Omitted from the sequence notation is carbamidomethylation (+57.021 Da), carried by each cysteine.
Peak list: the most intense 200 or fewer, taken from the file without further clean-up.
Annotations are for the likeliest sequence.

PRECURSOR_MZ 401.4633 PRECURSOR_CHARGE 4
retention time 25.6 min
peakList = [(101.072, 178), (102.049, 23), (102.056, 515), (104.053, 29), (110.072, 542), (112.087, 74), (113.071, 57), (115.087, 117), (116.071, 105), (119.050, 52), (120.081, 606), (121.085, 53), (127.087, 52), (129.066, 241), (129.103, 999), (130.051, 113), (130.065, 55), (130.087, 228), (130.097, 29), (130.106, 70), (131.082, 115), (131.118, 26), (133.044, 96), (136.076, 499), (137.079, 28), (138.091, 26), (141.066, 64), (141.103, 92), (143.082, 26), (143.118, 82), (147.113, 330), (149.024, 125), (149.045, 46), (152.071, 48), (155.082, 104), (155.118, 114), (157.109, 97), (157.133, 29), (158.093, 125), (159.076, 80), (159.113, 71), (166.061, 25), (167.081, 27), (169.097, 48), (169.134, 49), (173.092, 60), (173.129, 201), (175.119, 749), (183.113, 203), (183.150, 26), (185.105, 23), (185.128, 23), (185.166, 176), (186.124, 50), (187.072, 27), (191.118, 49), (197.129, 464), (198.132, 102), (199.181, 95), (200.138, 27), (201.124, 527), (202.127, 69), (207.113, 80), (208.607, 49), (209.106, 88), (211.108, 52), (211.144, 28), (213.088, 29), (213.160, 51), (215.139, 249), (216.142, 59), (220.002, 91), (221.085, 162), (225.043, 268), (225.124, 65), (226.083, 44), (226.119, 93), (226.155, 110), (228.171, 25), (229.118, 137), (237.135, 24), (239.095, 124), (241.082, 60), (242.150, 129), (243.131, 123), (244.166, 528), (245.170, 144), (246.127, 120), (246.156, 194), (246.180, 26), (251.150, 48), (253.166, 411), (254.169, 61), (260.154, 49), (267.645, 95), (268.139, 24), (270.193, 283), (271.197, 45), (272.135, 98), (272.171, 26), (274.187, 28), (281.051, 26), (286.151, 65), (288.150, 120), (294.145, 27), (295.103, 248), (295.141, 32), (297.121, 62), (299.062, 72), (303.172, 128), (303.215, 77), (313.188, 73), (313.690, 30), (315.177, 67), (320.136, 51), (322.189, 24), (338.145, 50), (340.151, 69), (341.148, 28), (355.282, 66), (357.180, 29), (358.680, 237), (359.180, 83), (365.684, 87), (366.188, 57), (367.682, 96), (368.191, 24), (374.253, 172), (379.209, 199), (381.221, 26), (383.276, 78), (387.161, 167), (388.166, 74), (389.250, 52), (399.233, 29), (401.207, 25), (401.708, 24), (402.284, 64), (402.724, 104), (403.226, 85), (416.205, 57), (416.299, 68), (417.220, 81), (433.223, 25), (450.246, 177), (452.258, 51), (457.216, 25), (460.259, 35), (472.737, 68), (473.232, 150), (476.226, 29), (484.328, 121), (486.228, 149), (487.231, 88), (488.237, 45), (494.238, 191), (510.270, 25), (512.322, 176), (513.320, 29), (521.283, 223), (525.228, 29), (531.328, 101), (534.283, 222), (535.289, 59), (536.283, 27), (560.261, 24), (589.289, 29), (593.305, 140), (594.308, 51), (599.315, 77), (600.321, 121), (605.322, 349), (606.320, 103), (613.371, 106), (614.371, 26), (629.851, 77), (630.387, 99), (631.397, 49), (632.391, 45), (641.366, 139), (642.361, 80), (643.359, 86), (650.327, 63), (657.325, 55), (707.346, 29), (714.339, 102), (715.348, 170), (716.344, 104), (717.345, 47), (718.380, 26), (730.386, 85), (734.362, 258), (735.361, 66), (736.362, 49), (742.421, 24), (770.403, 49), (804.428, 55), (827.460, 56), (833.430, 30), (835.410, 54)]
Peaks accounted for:
y1 +R 175.119
y2 +A 246.156
y3 +K 374.253
y4 +C 534.283
y4^2+ 267.645
y5 +A 605.322
y6 +E 734.362
y6^2+ 367.682
y7 +V 833.430
y7^2+ 417.220
b2 +LR 270.193
b3 +L 383.276
b4 +E 512.322
b5 +E 641.366
b6 +E 770.403
y1-H2O 157.109
y1-NH3 158.093
y6-H2O^2+ 358.680
y8-H2O^2+ 472.737
y8-NH3^2+ 473.232
b2-NH3 253.166
b2-NH3^2+ 127.087
a3 355.282
a4 484.328
a5 613.371
internal-RLE 399.233
imm(E) 102.056
imm(R-NH3) 112.087
imm(C(cam)) 133.044
b2-NH3 13C 254.169
b2 13C 271.197
y6-H2O^2+ 13C 359.180
y4 13C 535.289
y5 13C 606.320
a5 13C 614.371
y6 13C 735.361
y6 13C2 736.362
Best candidate: LRLEEEVEACKAR (near certain, 99%)
Monoisotopic mass: 1601.8195 Da
Error: +2.8 ppm
Intensity explained: 26%
Backbone bonds with an ion: 11 of 12
Neutral mass: 1601.824 Da

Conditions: Organism(s): Homo sapiens. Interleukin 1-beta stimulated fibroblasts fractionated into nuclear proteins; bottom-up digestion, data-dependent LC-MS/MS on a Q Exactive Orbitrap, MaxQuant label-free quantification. Peptides were generated by digestion with trypsin. Dissociation method: HCD.